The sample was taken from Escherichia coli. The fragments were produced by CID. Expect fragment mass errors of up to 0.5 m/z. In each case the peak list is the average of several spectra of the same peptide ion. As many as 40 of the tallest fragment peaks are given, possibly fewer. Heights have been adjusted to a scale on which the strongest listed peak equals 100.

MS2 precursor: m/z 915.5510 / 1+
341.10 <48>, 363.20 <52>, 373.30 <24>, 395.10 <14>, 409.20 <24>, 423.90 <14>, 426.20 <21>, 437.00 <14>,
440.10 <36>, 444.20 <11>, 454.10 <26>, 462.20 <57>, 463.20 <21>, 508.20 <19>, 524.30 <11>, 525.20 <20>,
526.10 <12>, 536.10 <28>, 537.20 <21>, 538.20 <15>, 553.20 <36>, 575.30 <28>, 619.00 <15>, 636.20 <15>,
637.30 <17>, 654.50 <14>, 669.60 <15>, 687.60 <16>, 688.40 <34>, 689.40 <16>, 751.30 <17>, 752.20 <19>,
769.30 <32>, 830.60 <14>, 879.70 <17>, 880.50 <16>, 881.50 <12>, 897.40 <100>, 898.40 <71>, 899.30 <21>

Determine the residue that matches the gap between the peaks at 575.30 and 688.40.
They sit 113.10 apart, and that matches leucine or isoleucine (L/I) (residue mass 113.08).

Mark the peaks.
363.20 -> y3 +TDK; 462.20 -> y4 +V; 575.30 -> y5 +L; 688.40 -> y6 +L; 341.10 -> b3 +LNL; 454.10 -> b4 +L; 553.20 -> b5 +V; 654.50 -> b6 +T; 769.30 -> b7 +D; 444.20 -> y4-H2O; 636.20 -> b6-H2O; 751.30 -> b7-H2O; 426.20 -> a4; 525.20 -> a5; 897.40 -> p-H2O; 463.20 -> y4+i; 689.40 -> y6+i

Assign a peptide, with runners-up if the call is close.
LNLLVTDK
P(correct): 99%
Lower-ranked matches: nothing close

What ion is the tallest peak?
m/z 897.40 represents p-H2O, namely the whole peptide after loss of water.

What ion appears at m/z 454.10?
That's b4 at m/z 454.10, in other words the first 4 residues (LNLL), charge 1+.

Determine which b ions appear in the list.
b3, b4, b5, b6 and b7.

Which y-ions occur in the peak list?
y3, y4, y5 and y6.